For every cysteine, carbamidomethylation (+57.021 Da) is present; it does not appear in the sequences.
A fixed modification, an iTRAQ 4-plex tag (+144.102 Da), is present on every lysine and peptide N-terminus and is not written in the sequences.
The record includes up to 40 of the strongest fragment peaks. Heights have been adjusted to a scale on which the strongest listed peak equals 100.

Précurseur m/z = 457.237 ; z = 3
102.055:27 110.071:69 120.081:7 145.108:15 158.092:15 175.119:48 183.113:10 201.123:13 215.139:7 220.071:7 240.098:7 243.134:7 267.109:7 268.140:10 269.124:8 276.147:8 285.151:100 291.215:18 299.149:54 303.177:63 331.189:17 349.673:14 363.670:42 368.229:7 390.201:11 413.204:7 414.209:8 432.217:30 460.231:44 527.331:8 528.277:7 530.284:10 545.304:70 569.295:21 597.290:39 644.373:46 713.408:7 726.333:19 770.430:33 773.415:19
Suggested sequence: WEHEVLEQR
Confidence in the match: 0.99
Could also be: n/a
Modified residues: only the fixed ones | Chemical formula: C58[13C]3H92N17[15N]O18 | Monoisotopic mass: 1368.6908 Da | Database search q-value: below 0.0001 | Protein's organism: Mus musculus | Order not fixed by the main ion series: none
Fragment assignments:
m/z 102.055: immonium E
m/z 110.071: immonium H
m/z 145.108: tag ion
m/z 158.092: y1-NH3
m/z 175.119: y1
m/z 215.139: int LE-CO
m/z 243.134: int LE
m/z 267.109: int EH
m/z 299.149: b3^2+
m/z 303.177: y2
m/z 331.189: b1
m/z 363.670: b4^2+
m/z 413.204: b5^2+
m/z 414.209: y3-H2O
m/z 432.217: y3
m/z 460.231: b2
m/z 528.277: y4-NH3
m/z 545.304: y4
m/z 569.295: a3
m/z 597.290: b3
m/z 644.373: y5
m/z 726.333: b4
m/z 773.415: y6

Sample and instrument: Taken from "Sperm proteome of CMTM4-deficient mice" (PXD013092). The material is from Mus musculus. Recorded for this sample: material: sperm; itraq mix: Cmtm4 knockout and wild type. Digestion: trypsin. What were the spectra measured on? Q Exactive.